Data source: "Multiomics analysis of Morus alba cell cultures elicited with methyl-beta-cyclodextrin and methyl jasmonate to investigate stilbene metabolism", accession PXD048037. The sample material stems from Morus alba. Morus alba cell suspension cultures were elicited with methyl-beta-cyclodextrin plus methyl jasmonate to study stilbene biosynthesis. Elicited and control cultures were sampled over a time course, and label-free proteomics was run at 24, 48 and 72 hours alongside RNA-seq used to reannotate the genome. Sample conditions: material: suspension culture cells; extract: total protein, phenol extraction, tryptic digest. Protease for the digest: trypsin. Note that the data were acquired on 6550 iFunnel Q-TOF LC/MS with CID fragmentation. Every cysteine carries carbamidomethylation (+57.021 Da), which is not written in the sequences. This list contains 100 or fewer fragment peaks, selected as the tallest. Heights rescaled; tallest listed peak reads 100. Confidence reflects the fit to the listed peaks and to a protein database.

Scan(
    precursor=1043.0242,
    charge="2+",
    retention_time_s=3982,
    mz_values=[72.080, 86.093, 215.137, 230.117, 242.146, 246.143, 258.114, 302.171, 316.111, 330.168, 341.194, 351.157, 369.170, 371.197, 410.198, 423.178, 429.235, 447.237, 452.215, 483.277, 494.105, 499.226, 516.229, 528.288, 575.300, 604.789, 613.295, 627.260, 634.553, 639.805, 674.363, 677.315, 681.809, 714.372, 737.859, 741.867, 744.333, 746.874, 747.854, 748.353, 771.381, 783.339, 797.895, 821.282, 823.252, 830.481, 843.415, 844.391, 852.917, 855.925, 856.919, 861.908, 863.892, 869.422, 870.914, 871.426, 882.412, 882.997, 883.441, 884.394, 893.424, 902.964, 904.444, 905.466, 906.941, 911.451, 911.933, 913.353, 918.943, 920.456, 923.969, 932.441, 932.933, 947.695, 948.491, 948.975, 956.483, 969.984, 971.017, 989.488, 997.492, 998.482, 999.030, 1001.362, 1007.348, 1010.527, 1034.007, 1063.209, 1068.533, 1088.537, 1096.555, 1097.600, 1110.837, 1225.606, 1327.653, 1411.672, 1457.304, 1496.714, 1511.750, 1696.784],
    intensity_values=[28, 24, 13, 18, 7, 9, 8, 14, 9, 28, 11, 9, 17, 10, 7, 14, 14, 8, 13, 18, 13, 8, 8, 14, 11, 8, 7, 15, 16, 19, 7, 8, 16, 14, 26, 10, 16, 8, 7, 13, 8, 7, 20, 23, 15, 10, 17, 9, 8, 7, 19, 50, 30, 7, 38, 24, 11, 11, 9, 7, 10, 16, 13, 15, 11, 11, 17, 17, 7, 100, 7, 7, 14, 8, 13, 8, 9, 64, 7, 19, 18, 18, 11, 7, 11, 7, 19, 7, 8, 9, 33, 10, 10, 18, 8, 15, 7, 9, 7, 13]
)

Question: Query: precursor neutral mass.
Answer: Applying (m/z − 1.00728) × 2 yields 2084.034 Da.

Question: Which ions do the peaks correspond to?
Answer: 246.143 [y3]; 575.300 [y6]; 674.363 [y7]; 989.488 [y10]; 1088.537 [y11]; 371.197 [b3]; 884.394 [b8]; 997.492 [b9]; 1096.555 [b10]; 1225.606 [b11]; 613.295 [b11 2+]; 1411.672 [b13]; 870.914 [b16 2+]; 920.456 [b17 2+]; 969.984 [b18 2+]; 998.482 [b19 2+]; 1696.784 [y17-H2O]; 604.789 [b11-NH3 2+]; 746.874 [b14-H2O 2+]; 797.895 [b15-NH3 2+]; 861.908 [b16-H2O 2+]; 911.451 [b17-H2O 2+]; 911.933 [b17-NH3 2+]; 1034.007 [prec-H2O 2+]; 316.111 [internal ADE]; 429.235 [internal VTEV]; 72.080 [immonium V]; 86.093 [immonium L/I]

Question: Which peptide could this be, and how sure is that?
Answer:
1. VDRPADETIVEGEVTEVVGA (99%)

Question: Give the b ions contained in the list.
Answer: b3, b8, b9, b10, b11, b13, b16, b17, b18 and b19.

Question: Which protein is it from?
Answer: Small ribosomal subunit protein eS1 (L484_006165, W9QKG7, Morus notabilis), residues 243 to 262.